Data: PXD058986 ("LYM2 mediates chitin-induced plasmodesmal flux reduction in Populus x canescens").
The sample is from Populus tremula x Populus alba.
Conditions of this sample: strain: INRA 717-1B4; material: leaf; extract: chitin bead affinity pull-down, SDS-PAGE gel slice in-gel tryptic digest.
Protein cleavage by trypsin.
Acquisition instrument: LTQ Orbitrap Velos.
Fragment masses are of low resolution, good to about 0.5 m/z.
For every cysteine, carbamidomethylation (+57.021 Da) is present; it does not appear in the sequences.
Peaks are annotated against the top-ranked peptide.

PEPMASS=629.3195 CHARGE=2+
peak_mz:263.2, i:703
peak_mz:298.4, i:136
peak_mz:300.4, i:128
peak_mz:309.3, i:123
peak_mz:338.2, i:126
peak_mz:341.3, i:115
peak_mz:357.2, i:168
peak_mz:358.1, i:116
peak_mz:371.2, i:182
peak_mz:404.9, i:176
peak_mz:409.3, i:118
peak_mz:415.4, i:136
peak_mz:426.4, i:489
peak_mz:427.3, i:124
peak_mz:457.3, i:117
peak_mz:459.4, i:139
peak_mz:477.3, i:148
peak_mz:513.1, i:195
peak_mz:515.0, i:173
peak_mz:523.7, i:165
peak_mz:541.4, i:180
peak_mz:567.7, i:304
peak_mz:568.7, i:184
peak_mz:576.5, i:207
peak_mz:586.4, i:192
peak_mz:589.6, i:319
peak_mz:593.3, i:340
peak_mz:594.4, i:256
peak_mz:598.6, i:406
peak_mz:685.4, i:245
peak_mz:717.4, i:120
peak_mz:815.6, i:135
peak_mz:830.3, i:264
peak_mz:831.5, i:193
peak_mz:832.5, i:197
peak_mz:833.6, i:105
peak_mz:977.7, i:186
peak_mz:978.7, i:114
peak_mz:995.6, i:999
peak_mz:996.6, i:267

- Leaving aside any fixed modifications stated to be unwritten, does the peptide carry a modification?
  No, none to report.

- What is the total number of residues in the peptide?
  The peptide has 10 residues.

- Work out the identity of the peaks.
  [(995.6, "b(8)"), (263.2, "y(2)"), (426.4, "y(3)"), (598.6, "b(5)"), (996.6, "b(8) isotope"), (830.3, "y(7)"), (685.4, "b(6)"), (832.5, "b(7)"), (977.7, "b(8)-H2O"), (541.4, "b(4)"), (815.6, "b(7)-NH3"), (300.4, "b(2)"), (427.3, "y(3) isotope"), (717.4, "y(6)"), (978.7, "b(8)-H2O isotope"), (833.6, "b(7) isotope")]

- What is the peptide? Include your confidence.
  WIQLGSFYPF (almost certain, 99%)

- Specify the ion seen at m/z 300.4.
  The peak at m/z 300.4 is b(2): the first 2 residues (WI), charge 1+.